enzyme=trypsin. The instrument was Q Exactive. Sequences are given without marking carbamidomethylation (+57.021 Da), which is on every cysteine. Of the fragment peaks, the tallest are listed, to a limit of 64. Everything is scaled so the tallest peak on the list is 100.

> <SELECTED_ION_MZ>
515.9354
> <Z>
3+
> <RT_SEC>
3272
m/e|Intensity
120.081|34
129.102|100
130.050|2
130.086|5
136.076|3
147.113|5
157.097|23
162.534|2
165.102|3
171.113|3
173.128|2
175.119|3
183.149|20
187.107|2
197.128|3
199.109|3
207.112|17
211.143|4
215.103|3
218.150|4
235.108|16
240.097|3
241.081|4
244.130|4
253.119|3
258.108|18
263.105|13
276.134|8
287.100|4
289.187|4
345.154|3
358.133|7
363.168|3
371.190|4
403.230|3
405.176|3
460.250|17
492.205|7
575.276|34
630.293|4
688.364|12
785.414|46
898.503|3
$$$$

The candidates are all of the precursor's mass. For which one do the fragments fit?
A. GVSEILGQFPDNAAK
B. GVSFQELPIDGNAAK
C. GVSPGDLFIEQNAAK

Selected: B, GVSFQELPIDGNAAK. b and y ions matched to peaks: 6 for A, 11 for B and 6 for C.

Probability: 99%
Explained peaks: 129.10 a2, 785.41 y8, 120.08 imm(F), 575.28 y6, 157.10 b2, 183.15 internal LP-CO, 258.11 internal QE, 207.11 internal SF-CO, 460.25 y5, 235.11 internal SF, 688.36 y7, 276.13 internal FQ, 358.13 internal DGNA, 130.09 y1-NH3, 147.11 y1, 218.15 y2, 289.19 y3, 371.19 internal QEL, 630.29 b6-H2O, 244.13 b3, 211.14 internal LP, 287.10 internal DGN, 405.18 internal FQE, 898.50 y9, 240.10 internal QE-H2O, 363.17 internal SFQ, 403.23 y4, 345.15 internal SFQ-H2O, 187.11 internal VS